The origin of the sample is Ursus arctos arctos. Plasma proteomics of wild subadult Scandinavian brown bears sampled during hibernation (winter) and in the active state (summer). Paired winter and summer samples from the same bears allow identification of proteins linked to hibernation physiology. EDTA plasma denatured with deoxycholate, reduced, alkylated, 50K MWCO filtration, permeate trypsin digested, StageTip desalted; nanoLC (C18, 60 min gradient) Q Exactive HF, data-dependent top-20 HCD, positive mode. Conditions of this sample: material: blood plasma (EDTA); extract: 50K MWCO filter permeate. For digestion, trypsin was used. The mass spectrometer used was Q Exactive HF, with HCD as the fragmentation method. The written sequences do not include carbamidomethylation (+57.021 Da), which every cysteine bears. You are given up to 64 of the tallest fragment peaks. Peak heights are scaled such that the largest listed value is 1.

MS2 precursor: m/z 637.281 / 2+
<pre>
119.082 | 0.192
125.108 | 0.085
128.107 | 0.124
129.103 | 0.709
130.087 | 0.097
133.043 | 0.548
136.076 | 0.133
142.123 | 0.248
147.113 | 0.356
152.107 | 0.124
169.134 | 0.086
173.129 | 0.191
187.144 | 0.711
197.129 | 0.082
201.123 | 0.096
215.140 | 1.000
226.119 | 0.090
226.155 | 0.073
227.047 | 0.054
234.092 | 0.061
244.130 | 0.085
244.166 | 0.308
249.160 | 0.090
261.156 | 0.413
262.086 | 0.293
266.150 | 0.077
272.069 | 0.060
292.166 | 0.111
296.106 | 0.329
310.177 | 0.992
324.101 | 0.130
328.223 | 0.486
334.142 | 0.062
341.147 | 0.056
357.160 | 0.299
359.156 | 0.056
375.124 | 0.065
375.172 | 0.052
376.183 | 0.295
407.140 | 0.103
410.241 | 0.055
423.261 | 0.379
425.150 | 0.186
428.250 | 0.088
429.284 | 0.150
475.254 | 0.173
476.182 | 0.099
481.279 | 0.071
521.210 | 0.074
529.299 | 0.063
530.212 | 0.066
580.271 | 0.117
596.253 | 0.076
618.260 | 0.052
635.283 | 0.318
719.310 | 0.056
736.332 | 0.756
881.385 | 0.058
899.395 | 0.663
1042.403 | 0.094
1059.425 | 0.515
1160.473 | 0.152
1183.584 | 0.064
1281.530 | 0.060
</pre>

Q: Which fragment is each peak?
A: y1 +K (147.113), y2 +N (261.156), y3 +D (376.183), y4 +V (475.254), y5 +C (635.283), y6 +T (736.332), y7 +Y (899.395), y8 +C (1059.425), y8^2+ (530.212), y9 +T (1160.473), b2 +LT (215.140), b3 +C (375.172), y1-18 (129.103), y1-17 (130.087), y2-17 (244.130), y3-17 (359.156), y5-17 (618.260), y6-17 (719.310), y7-18 (881.385), y8-17 (1042.403), y8-18^2+ (521.210), b2-18 (197.129), b3-18 (357.160), a2 (187.144), TC-28 internal (234.092), TC internal (262.086), CY-28 internal (296.106), CY internal (324.101), TCY-18 internal (407.140), TCY internal (425.150), TCVD internal (476.182), imm C(cam) (133.043), imm Y (136.076)

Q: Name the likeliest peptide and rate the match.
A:
#1 LTCYTCVDNK: almost certain, 99%

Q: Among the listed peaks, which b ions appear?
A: b2 and b3.